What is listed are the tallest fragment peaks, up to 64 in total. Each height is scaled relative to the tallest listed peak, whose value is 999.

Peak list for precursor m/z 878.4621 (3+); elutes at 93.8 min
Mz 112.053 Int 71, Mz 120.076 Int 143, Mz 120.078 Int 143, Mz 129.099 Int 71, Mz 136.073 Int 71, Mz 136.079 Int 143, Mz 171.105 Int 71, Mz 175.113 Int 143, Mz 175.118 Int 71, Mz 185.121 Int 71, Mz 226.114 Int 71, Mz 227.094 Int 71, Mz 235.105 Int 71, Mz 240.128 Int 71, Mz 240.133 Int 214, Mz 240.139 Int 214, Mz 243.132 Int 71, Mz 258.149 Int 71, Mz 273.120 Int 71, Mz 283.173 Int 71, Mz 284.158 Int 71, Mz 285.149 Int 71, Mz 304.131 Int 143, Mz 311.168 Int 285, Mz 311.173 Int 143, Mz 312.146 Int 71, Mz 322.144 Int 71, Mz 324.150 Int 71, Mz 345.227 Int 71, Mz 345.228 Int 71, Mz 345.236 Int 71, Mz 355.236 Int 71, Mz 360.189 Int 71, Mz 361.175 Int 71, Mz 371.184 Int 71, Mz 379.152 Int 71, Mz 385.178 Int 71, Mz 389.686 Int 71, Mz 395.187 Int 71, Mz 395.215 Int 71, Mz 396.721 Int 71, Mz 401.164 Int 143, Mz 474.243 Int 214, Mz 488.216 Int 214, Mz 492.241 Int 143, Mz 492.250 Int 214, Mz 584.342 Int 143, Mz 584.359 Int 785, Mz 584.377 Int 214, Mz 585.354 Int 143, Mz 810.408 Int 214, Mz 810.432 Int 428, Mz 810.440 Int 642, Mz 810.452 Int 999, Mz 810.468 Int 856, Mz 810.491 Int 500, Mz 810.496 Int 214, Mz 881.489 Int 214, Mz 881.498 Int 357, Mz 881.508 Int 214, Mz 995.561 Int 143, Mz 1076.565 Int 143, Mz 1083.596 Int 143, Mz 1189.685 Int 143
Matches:
  GISYALGTAELLFSGASNAPEPAAAVR (prob. 0.90)
Molecular formula: C117H185N31O38
Calculated monoisotopic mass: 2632.3497 Da
Share of listed intensity explained: 33%
Bonds covered: 8 of 26
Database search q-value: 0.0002
Neutral mass: 2632.364 Da
Fragment matches: 120.08 imm(F), 136.07 imm(Y), 175.12 y1, 240.13 b3-H2O, 258.15 b3, 273.12 internal-ASN, 304.13 internal-SYA-H2O, 311.17 internal-PAAA, 322.14 internal-SYA, 345.23 y3, 396.72 y8-H2O++, 474.24 b5-H2O, 492.25 b5, 584.36 y6, 810.45 y8, 881.49 y9, 1076.57 b11

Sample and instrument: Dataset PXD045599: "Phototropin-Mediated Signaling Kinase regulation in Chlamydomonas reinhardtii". Sample organism: Chlamydomonas reinhardtii. Protein digestion was performed with trypsin. Data acquired on TripleTOF 5600.